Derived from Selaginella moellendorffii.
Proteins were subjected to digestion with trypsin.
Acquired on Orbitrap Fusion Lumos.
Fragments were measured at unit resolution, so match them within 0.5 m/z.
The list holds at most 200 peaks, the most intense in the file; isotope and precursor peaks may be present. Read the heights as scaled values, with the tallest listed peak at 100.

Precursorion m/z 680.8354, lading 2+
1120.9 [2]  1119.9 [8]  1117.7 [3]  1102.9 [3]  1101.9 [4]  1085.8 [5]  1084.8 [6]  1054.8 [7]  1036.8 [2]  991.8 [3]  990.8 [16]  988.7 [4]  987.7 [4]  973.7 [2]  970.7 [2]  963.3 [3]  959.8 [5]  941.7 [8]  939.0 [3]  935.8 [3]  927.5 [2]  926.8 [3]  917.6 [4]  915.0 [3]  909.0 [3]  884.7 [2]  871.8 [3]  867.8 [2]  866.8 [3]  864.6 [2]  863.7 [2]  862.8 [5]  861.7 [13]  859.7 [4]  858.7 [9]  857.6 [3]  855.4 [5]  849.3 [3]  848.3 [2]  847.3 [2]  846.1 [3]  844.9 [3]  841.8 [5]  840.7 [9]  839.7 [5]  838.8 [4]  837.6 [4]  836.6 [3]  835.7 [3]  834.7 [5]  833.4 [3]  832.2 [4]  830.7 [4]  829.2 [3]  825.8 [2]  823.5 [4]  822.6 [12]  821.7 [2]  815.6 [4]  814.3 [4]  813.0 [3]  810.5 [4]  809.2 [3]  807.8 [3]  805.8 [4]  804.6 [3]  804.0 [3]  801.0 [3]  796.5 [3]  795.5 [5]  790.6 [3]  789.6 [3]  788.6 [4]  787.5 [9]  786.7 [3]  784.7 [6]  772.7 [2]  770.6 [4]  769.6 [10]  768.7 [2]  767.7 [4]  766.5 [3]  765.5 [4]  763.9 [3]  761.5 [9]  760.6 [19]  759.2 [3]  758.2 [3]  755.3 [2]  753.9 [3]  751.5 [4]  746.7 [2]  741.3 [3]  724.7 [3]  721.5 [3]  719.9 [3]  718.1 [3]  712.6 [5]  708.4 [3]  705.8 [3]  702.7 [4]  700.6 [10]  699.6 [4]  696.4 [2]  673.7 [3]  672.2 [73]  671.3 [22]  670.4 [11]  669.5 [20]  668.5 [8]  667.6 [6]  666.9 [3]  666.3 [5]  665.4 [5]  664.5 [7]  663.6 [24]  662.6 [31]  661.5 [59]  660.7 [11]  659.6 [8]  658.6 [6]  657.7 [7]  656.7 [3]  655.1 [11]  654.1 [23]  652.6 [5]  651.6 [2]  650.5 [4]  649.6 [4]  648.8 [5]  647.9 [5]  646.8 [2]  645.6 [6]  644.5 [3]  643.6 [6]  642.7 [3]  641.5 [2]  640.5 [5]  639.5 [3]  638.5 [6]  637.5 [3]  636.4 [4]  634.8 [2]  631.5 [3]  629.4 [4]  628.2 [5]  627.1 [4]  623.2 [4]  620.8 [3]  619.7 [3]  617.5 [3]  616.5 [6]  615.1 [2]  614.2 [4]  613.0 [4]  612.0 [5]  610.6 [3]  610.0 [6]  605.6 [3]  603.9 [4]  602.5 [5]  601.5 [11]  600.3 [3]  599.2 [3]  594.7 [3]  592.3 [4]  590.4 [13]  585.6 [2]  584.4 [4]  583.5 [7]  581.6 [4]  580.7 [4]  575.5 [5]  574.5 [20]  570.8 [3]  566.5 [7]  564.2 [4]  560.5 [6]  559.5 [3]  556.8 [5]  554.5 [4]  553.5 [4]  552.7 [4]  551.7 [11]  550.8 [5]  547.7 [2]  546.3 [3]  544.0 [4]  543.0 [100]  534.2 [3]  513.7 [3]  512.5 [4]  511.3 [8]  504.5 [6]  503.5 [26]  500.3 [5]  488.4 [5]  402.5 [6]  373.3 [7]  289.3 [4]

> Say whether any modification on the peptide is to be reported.
No modifications to list.

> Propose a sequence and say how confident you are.
EFPPTSTLDPEK
Reliability: firm, 98%
Alternatives: none

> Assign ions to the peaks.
{"543.0": "y10^2", "601.5": "y5", "602.5": "y5 M+1", "672.2": "parent-18^2", "760.6": "b7", "761.5": "b7 M+1"}

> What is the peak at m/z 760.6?
The peak at m/z 760.6 comes from b7, that is, the first 7 residues (EFPPTST), charge 1+.

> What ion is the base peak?
The peak at m/z 543.0 is y10^2: the last 10 residues (PPTSTLDPEK), charge 2+.